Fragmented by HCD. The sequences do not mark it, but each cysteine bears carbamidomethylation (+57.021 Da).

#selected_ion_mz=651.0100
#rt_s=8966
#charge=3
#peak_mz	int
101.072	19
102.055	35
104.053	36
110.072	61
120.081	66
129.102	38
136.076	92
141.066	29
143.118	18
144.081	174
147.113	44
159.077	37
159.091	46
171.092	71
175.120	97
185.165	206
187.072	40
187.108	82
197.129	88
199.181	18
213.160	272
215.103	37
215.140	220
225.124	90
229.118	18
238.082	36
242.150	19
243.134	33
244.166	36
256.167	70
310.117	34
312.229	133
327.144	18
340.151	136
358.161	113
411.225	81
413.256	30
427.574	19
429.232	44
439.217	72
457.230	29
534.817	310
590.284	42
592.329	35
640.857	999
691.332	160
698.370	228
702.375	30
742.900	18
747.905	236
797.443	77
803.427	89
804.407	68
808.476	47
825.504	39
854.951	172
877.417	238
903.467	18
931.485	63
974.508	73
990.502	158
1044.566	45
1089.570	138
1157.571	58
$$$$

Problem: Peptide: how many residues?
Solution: The peptide is 18 residues long.

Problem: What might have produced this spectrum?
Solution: ELDVVDPDGSVPVGLRQR [0.99]

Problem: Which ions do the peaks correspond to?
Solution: {"175.120": "y1", "825.504": "y7", "413.256": "y7²⁺", "534.817": "y10²⁺", "592.329": "y11²⁺", "640.857": "y12²⁺", "698.370": "y13²⁺", "747.905": "y14²⁺", "797.443": "y15²⁺", "854.951": "y16²⁺", "243.134": "b2", "358.161": "b3", "457.230": "b4", "808.476": "y7-NH3", "225.124": "b2-H2O", "340.151": "b3-H2O", "439.217": "b4-H2O", "102.055": "a1", "215.140": "a2", "429.232": "a4", "187.108": "internal-SV", "197.129": "internal-VP", "215.103": "internal-DV", "229.118": "internal-LD", "411.225": "internal-VVDP", "101.072": "immonium Q"}